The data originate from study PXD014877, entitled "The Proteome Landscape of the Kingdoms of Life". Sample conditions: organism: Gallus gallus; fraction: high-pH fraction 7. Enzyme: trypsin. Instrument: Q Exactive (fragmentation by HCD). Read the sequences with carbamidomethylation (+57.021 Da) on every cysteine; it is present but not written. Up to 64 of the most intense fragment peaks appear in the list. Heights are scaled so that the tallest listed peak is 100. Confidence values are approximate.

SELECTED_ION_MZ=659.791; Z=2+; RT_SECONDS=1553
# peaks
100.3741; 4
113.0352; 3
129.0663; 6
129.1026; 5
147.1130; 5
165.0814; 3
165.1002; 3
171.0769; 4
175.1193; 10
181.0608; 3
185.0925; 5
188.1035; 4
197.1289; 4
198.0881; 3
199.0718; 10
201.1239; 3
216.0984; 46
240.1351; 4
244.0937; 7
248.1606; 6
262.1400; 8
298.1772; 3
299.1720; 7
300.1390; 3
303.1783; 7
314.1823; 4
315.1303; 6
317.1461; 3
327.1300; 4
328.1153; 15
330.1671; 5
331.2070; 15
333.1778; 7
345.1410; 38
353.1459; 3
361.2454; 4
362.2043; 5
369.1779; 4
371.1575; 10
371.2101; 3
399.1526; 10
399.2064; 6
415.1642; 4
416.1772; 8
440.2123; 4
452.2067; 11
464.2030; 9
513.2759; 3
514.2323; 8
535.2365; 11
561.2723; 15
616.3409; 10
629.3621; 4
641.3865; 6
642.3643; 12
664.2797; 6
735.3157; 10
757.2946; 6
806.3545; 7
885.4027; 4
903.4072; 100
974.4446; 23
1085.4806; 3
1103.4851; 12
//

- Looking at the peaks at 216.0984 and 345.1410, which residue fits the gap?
  The separation is 129.0426, consistent with glutamate (E) at residue mass 129.0426.

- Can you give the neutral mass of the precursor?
  Multiplying (m/z − 1.00728) by 2 gives a neutral mass of 1317.567 Da.

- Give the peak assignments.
  147.1130 y1 +K, 262.1400 y2 +D, 464.2030 y4 +SD, 535.2365 y5 +A, 664.2797 y6 +E, 735.3157 y7 +A, 806.3545 y8 +A, 903.4072 y9 +P, 452.2067 y9(2+), 974.4446 y10 +A, 1103.4851 y11 +E, 216.0984 b2 +TN, 345.1410 b3 +E, 416.1772 b4 +A, 129.1026 y1-H2O, 885.4027 y9-H2O, 1085.4806 y11-H2O, 198.0881 b2-H2O, 199.0718 b2-NH3, 327.1300 b3-H2O, 328.1153 b3-NH3, 399.1526 b4-NH3, 188.1035 a2, 317.1461 a3, 240.1351 APA internal, 244.0937 NE internal, 315.1303 NEA internal, 369.1779 EAPA internal, 440.2123 PAAEA internal

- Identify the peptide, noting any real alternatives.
  1) TNEAPAAEASDDK [99%]

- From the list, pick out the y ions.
  y1, y2, y4, y5, y6, y7, y8, y9, y10 and y11.

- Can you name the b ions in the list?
  b2, b3 and b4.

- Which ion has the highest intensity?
  m/z 903.4072 is assigned as y9, that is, the last 9 residues (PAAEASDDK), charge 1+.

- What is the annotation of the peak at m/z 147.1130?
  For m/z 147.1130, the assignment is y1: the last residue (K), charge 1+.